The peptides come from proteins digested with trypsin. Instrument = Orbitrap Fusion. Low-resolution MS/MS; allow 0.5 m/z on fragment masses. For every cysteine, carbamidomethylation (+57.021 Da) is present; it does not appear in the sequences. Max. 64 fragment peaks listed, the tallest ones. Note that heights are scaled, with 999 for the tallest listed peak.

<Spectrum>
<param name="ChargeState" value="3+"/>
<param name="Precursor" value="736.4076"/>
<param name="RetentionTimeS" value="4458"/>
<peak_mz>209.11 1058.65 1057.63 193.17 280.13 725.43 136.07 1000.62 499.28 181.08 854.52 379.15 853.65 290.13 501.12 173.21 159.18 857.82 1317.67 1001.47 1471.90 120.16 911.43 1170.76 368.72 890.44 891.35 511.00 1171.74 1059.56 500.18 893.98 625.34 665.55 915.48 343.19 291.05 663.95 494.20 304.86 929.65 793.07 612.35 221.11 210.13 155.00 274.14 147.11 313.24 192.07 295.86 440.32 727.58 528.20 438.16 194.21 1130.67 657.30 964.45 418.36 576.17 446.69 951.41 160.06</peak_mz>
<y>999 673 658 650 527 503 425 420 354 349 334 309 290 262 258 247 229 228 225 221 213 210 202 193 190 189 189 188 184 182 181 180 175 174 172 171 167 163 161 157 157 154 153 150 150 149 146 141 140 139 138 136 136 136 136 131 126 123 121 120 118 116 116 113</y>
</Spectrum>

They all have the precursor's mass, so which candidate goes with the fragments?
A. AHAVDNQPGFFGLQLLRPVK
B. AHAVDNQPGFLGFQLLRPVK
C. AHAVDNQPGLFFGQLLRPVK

It is B, AHAVDNQPGFLGFQLLRPVK. Matched b and y fragment ions: 20 for A, 24 for B and 21 for C.

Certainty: 0.99
Identified fragments:
* 147.11 = y1
* 343.19 = y3
* 499.28 = y4
* 612.35 = y5
* 725.43 = y6
* 853.65 = y7
* 1000.62 = y8
* 1057.63 = y9
* 1170.76 = y10
* 1317.67 = y11
* 1471.90 = y13
* 857.82 = y15^2
* 915.48 = y16^2
* 964.45 = y17^2
* 209.11 = b2
* 280.13 = b3
* 379.15 = b4
* 494.20 = b5
* 304.86 = b6^2
* 368.72 = b7^2
* 890.44 = b9
* 576.17 = b11^2
* 181.08 = a2
* 120.16 = imm(F)
* 1001.47 = y8+i